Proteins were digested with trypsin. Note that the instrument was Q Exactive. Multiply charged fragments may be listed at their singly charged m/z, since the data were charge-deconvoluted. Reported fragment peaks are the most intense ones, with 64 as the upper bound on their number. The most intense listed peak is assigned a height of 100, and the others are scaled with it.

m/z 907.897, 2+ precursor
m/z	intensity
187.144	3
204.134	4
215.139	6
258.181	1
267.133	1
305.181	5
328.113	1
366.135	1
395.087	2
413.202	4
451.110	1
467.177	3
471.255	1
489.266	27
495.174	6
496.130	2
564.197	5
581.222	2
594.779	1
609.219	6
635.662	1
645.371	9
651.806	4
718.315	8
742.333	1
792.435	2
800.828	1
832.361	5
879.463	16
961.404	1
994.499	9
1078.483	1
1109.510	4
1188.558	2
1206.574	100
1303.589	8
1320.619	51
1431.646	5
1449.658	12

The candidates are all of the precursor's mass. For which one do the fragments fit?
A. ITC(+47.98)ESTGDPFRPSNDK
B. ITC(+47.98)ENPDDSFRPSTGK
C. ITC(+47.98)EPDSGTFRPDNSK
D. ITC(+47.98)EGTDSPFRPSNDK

B: ITC(+47.98)ENPDDSFRPSTGK.

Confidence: 0.90
Peak assignments: 187.14 [a2] | 204.13 [y2] | 215.14 [b2] | 305.18 [y3] | 328.11 [internal-PDD] | 366.14 [b3] | 395.09 [internal-C(+47.98)EN] | 467.18 [a4] | 471.26 [y5-H2O] | 489.27 [y5] | 495.17 [b4] | 496.13 [internal-TC(+47.98)EN] | 581.22 [a5] | 594.78 [y11-H2O^2+] | 609.22 [b5] | 645.37 [y6] | 651.81 [y12-H2O^2+] | 718.32 [internal-PDDSFR] | 792.44 [y7] | 800.83 [y14^2+] | 879.46 [y8] | 994.50 [y9] | 1109.51 [y10] | 1188.56 [y11-H2O] | 1206.57 [y11] | 1303.59 [y12-NH3] | 1320.62 [y12] | 1431.65 [y13-H2O] | 1449.66 [y13]